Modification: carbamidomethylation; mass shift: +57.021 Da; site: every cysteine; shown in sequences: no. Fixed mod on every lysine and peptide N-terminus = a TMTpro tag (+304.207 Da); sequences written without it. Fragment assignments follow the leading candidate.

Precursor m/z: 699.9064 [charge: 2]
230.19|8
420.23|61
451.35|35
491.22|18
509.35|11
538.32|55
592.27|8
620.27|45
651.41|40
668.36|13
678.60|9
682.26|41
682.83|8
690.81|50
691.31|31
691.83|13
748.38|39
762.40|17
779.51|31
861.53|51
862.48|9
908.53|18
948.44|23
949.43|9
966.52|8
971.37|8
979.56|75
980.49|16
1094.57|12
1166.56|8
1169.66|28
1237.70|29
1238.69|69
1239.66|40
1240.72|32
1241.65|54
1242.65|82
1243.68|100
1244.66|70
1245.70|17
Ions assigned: 451.35 = y1 +K | 538.32 = y2 +S | 651.41 = y3 +L | 779.51 = y4 +Q | 908.53 = y5 +E | 979.56 = y6 +A | 420.23 = b1 +D | 491.22 = b2 +A | 620.27 = b3 +E | 748.38 = b4 +Q | 861.53 = b5 +L | 948.44 = b6 +S | 762.40 = y4-NH3 | 592.27 = a3 | 690.81 = precursor-H2O²⁺ | 862.48 = b5+i | 949.43 = b6+i | 980.49 = y6+i
Peptide call: DAEQLSK (99%)
Mods: only the fixed ones
Calculated mass: 1397.8011 Da
Intensity explained: 46%
Cleavages seen: 6 of 6
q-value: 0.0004
Taxon: Homo sapiens
Neutral mass: 1397.798 Da
Residues whose order the peaks leave open: none

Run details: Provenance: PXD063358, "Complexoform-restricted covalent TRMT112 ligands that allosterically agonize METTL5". Species: Homo sapiens. Experimental condition: strain: Ramos; material: cells; extract: streptavidin enrichment of probe-labelled proteins (protein-directed ABPP); method: TMT multiplex, MS3, Orbitrap; multiplexed conditions: DMSO or competitors FWG-1A, FWG-1B, FWG-2A, FWG-2B (50 µM, 3 h) followed by alkyne probes FWG-3A, FWG-3B, FWG-4A, FWG-4B (10 µM, 1 h); fraction: 05. Digestion was done with trypsin. Ions fragmented via CID. Fragment masses are of low resolution, good to about 0.5 m/z.